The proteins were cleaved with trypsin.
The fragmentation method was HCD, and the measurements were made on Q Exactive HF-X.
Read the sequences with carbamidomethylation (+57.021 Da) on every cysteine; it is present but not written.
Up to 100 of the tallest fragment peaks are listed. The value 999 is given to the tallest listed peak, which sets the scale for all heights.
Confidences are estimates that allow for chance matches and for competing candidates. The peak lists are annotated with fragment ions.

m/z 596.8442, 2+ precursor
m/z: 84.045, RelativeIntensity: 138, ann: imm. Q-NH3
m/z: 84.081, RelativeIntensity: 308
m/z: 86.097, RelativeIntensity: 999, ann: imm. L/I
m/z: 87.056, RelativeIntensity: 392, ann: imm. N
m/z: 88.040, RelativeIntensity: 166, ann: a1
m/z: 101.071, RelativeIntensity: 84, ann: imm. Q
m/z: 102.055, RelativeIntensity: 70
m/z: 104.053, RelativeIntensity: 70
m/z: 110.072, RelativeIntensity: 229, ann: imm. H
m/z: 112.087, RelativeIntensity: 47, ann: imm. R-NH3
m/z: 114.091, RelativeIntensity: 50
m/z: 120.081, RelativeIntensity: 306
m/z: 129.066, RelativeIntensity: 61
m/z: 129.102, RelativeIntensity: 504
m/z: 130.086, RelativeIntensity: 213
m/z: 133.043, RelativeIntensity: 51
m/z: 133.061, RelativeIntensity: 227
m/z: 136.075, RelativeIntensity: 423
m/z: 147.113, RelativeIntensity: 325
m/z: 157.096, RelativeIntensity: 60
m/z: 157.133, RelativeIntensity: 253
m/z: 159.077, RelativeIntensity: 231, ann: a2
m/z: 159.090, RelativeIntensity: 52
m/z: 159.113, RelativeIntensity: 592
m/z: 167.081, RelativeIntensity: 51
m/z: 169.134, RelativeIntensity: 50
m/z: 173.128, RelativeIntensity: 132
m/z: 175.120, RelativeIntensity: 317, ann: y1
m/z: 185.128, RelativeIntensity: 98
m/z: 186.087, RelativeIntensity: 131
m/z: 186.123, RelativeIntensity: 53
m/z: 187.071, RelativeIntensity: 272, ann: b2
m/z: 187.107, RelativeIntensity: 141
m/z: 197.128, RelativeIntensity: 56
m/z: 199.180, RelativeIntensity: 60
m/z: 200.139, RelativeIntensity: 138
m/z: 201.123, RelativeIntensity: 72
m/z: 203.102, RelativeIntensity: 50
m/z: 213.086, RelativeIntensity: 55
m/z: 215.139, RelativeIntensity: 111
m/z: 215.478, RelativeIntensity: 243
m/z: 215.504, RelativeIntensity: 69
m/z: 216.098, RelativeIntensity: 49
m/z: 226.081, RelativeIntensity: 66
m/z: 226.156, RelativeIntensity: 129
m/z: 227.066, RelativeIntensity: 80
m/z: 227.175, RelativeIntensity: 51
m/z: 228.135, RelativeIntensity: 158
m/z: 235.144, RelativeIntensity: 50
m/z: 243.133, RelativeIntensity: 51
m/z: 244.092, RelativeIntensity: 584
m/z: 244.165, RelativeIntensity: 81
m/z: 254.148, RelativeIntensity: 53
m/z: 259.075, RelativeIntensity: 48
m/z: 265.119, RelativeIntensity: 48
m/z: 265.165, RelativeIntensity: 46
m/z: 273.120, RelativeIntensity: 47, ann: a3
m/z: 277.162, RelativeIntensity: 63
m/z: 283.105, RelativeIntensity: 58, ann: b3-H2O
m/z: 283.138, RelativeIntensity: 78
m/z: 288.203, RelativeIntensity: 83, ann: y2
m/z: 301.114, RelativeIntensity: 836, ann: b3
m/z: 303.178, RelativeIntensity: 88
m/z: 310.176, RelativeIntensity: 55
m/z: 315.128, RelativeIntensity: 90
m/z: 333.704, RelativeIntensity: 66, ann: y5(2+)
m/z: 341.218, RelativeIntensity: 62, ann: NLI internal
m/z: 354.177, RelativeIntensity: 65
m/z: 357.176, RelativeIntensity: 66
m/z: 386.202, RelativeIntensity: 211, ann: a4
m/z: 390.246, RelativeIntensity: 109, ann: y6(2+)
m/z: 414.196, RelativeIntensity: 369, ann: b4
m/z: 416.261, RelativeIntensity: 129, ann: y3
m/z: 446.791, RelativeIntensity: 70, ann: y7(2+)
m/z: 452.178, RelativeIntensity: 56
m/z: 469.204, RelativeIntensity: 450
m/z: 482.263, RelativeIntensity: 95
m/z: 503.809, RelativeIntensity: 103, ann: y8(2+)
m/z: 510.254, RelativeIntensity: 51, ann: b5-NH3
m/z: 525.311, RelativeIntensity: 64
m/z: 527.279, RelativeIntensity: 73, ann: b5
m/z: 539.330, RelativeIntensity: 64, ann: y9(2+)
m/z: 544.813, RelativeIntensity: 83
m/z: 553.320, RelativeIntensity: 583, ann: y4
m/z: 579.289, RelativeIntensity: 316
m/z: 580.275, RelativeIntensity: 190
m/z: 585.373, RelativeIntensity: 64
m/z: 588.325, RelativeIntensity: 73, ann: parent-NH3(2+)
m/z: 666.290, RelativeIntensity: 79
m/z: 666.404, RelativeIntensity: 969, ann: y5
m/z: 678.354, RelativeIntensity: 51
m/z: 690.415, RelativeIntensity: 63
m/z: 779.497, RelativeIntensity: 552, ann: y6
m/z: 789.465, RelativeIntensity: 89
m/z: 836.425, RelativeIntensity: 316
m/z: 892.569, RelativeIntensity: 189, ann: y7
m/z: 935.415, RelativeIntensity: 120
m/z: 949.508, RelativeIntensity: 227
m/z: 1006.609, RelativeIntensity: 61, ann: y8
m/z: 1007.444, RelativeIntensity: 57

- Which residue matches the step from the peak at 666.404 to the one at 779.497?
  A gap of 113.093 fits leucine or isoleucine (L/I), residue mass 113.084.

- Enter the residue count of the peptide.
  The peptide has 10 residues.

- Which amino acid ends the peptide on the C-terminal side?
  R (arginine).

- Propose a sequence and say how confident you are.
  - DANLILHQLR (confidence 99%)

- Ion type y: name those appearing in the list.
  y1, y2, y3, y4, y5, y6, y7, y8 and y9.

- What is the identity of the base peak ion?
  m/z 86.097 is labelled imm. L/I, which refers to the immonium ion of leucine or isoleucine.